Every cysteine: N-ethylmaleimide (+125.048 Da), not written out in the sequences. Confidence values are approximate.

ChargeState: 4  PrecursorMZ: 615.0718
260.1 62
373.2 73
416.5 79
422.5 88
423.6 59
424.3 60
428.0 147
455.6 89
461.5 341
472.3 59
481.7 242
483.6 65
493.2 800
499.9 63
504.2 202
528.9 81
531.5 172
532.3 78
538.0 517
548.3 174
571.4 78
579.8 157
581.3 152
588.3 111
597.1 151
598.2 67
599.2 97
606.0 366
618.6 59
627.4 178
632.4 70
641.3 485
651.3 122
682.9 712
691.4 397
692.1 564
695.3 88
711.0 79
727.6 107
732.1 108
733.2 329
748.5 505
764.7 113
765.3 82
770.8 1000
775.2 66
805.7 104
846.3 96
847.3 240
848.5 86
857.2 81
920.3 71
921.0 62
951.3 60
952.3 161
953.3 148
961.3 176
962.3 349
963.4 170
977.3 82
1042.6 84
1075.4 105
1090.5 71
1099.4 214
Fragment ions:
260.1,y2 +IK
373.2,y3 +L
504.2,y4 +M
732.1,y6 +DI
847.3,y7 +N[Deamidated]
424.3,y7 2+
962.3,y8 +D
481.7,y8 2+
1075.4,y9 +L
548.3,b9 2+
641.3,b10 2+ +W
428.0,b10 3+
692.1,b11 2+ +T
461.5,b11 3+
748.5,b12 2+ +L
805.7,b13 2+ +D
977.3,b16 2+ +N[Deamidated]DI
1099.4,b18 2+ +ML
579.8,y10-H2O 2+
632.4,b10-H2O 2+
682.9,b11-H2O 2+
1090.5,b18-H2O 2+
599.2,b5-H2O or y5-H2O
848.5,y7 isotope
963.4,y8 isotope
Match: IIRHPNYNSWTLDN[Deamidated]DIMLIK, moderate / IIRHPNYNSWTLDNDIMLIK at M+1, very low

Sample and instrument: Proteins were subjected to digestion with trypsin. Note that the data were acquired on Orbitrap Fusion Lumos with CID fragmentation. Low-resolution MS/MS; allow 0.5 m/z on fragment masses.